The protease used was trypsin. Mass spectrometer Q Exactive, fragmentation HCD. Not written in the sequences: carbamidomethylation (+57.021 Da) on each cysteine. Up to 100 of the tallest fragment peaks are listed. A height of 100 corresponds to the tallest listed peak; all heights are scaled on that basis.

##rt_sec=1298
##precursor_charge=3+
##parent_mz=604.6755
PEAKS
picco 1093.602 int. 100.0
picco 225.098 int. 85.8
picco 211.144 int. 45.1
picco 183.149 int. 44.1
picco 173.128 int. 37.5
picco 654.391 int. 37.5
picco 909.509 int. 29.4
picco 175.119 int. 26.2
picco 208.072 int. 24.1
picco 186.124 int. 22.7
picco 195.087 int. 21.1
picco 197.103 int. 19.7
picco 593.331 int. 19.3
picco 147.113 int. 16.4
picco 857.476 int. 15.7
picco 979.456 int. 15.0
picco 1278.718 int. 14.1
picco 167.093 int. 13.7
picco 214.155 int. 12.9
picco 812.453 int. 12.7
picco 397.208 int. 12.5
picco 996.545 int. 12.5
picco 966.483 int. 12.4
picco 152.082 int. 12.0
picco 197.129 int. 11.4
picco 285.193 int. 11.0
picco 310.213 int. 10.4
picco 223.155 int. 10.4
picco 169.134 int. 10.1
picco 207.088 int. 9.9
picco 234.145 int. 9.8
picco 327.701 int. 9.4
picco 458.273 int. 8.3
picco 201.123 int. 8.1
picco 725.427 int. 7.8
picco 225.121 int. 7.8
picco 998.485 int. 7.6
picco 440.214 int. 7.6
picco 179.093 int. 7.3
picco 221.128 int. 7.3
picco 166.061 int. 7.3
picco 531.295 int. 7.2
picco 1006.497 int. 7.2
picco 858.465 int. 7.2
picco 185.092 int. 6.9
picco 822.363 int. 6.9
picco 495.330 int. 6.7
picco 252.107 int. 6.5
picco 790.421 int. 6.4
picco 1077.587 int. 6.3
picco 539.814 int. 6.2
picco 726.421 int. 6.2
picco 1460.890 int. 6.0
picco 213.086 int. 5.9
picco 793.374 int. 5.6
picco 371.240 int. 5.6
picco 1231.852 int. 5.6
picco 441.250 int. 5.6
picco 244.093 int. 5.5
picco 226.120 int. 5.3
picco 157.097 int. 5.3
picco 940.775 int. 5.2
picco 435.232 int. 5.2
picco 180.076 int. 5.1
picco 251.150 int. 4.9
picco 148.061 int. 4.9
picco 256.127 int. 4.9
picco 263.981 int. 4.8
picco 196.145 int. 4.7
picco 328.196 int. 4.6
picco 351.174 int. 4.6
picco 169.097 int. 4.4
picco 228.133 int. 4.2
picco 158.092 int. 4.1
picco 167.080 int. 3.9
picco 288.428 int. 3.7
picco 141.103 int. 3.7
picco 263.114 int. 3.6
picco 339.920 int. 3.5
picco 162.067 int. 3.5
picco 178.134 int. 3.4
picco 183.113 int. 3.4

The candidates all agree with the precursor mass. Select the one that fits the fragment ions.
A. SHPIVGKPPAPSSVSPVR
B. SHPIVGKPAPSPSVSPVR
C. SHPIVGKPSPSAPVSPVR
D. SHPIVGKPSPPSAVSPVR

Selected: C, SHPIVGKPSPSAPVSPVR. For the b and y ions, the match counts are 9 for A, 9 for B, 14 for C and 11 for D.

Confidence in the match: 0.99
Peak annotations: 141.103 is internal AP-CO, 157.097 is internal VG, 158.092 is y1-NH3, 167.080 is internal PS-H2O, 169.097 is internal AP, 169.134 is internal PV-CO, 175.119 is y1, 183.149 is internal PI-CO, 185.092 is internal PS, 186.124 is y3++, 197.103 is a2, 197.129 is internal PV, 207.088 is b2-H2O, 211.144 is internal PI, 221.128 is y4-NH3++, 225.098 is b2, 256.127 is internal PSA, 285.193 is internal VGK, 310.213 is internal PIV, 327.701 is y6++, 371.240 is y3, 435.232 is b4, 440.214 is internal PSPSA, 441.250 is y4-NH3, 458.273 is y4, 495.330 is internal PIVGK, 654.391 is y6, 725.427 is y7, 812.453 is y8, 909.509 is y9, 996.545 is y10, 1093.602 is y11, 1278.718 is y13